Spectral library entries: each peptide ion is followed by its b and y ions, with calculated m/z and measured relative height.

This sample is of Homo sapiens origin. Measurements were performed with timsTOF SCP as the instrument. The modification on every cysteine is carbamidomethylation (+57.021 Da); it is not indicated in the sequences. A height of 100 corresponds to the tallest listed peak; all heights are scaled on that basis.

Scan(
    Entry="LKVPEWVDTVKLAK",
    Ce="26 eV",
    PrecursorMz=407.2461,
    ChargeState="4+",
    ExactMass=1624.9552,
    Mz=[218.150, 242.186, 279.702, 331.234, 341.255, 387.740, 437.274, 459.329, 530.313, 558.397, 659.445, 740.432, 774.472, 873.540],
    y=[100, 32, 92, 26, 82, 79, 64, 40, 8, 32, 41, 25, 49, 29],
    assignment=["y2", "b2", "y5^2", "y3", "b3", "y7^2", "y8^2", "y4", "y9^2", "y5", "y6", "b13^2", "y7", "y8"]
)

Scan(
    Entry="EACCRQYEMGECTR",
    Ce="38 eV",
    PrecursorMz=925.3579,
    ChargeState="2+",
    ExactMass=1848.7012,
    Mz=[276.167, 753.302, 805.308, 968.371, 1097.414],
    y=[100, 72, 25, 25, 55],
    assignment=["y2", "y6", "b6", "b7", "b8"]
)

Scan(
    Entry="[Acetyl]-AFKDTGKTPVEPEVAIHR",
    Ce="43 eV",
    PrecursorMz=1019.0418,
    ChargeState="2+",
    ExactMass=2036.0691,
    Mz=[261.123, 496.299, 504.245, 595.367, 605.293, 790.409, 821.463, 891.457, 1049.574, 1146.627, 1216.621],
    y=[58, 69, 69, 74, 72, 46, 100, 68, 33, 46, 14],
    assignment=["b2", "y4", "b4", "y5", "b5", "b7", "y7", "b8", "y9", "y10", "b11"]
)

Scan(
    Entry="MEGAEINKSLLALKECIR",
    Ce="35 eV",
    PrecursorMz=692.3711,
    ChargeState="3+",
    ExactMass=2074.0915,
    Mz=[261.090, 318.112, 353.189, 389.149, 409.731, 437.210, 445.250, 448.234, 480.726, 501.792, 518.192, 537.268, 558.334, 577.276, 601.850, 629.329, 631.276, 665.897, 705.371, 722.919, 779.461, 818.455, 843.982, 879.501, 889.492, 908.011, 960.445, 972.533, 1002.576, 1073.530, 1115.661, 1186.614, 1202.693],
    y=[30, 33, 31, 14, 37, 29, 31, 23, 17, 33, 32, 20, 20, 24, 32, 22, 29, 33, 19, 39, 25, 38, 17, 21, 26, 100, 5, 24, 17, 28, 8, 19, 20],
    assignment=["b2", "b3", "y5^2", "b4", "y6^2", "b8^2", "y7^2", "y3", "b9^2", "y8^2", "b5", "b10^2", "y9^2", "y4", "y10^2", "b12^2", "b6", "y11^2", "y5", "y12^2", "y13^2", "y6", "y14^2", "y15^2", "y7", "y16^2", "b9", "y17^2", "y8", "b10", "y9", "b11", "y10"]
)